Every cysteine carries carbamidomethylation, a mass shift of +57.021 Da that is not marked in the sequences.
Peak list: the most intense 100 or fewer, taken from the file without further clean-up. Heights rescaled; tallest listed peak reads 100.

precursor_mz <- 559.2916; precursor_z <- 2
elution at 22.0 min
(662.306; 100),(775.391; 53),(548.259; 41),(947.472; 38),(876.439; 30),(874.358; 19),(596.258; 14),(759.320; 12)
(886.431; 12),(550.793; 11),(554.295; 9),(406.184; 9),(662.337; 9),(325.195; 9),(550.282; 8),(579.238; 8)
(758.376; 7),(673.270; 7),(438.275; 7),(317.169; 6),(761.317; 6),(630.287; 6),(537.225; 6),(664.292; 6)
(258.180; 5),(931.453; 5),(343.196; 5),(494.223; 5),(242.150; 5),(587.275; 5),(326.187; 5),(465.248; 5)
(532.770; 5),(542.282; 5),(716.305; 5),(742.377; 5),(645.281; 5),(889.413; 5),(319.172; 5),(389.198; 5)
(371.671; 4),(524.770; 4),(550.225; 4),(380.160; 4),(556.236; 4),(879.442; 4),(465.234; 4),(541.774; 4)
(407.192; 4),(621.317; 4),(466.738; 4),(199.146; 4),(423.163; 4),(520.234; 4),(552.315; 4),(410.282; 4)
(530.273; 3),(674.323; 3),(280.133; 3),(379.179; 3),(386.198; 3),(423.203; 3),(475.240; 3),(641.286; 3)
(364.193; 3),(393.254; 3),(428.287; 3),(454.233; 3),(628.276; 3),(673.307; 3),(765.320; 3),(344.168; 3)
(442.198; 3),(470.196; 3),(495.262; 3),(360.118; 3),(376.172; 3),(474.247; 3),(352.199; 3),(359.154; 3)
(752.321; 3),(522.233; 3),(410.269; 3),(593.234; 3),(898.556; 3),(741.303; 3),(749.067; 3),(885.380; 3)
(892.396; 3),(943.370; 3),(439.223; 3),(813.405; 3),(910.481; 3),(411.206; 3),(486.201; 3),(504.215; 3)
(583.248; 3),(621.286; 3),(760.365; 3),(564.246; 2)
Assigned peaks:
  548.259 y(5)
  662.306 y(6) +N
  775.391 y(7) +I
  876.439 y(8) +T
  947.472 y(9) +A
  474.247 y(9)²⁺
  242.150 b(3) +GIA
  343.196 b(4) +T
  645.281 y(6)-NH3
  465.234 y(9)-H2O²⁺
  438.275 b(5)-H2O
  552.315 b(6)-H2O
  550.282 precursor-H2O²⁺
Leading candidate: GIATINGNMAR (confidence 99%)
Mods: none | Molecular formula: C45H80N16O15S | Mass error: -2.1 ppm | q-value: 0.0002 | Order not fixed by the main ion series: G1-I2, G7-R11

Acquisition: Origin (species): Brucella abortus. Sample conditions: material: cell lysate; extract: Strep-tag affinity pull-down of MpcA (MagStrep XT beads). For digestion, trypsin was used. Spectra from timsTOF Pro.